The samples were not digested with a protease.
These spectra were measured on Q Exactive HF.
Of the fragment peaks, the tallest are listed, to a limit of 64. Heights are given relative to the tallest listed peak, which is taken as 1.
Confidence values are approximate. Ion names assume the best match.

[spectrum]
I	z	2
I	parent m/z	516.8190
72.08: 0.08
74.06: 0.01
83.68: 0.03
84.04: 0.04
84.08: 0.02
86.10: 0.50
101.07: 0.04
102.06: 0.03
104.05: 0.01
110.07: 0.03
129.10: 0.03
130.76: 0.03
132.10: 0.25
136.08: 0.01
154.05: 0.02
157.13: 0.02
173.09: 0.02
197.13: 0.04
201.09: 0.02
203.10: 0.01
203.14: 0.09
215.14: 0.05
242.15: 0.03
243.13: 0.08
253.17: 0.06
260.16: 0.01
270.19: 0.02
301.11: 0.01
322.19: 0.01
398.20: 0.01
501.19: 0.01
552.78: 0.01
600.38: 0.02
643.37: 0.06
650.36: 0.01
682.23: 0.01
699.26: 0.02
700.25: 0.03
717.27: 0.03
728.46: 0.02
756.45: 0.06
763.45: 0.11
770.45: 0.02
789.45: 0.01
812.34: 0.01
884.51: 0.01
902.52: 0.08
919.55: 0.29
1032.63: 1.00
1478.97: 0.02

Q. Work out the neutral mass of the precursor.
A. 1031.623 Da, from (m/z − 1.00728) × 2.

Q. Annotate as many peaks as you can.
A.
y1 +L: 132.10
y2 +Q: 260.16
y5 +ARI: 600.38
y6 +Y: 763.45
y7 +R: 919.55
b2 +IR: 270.19
y2-H2O: 242.15
y2-NH3: 243.13
y7-NH3: 902.52
b2-NH3: 253.17
b5-NH3: 643.37
b5-NH3++: 322.19
b6-NH3: 756.45
b7-NH3: 884.51
parent: 1032.63
immonium Q-NH3: 84.04
immonium L/I: 86.10
immonium Q: 101.07
immonium Y: 136.08

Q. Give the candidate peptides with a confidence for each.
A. IRYARIQL - probable, 95%

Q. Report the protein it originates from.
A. Lysine-specific demethylase 9 (RSBN1, Q5VWQ0), residues 663 to 670 (not unique: other genes encoding it, 1).

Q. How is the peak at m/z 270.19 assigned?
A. m/z 270.19 corresponds to b2, i.e. the first 2 residues (IR), charge 1+.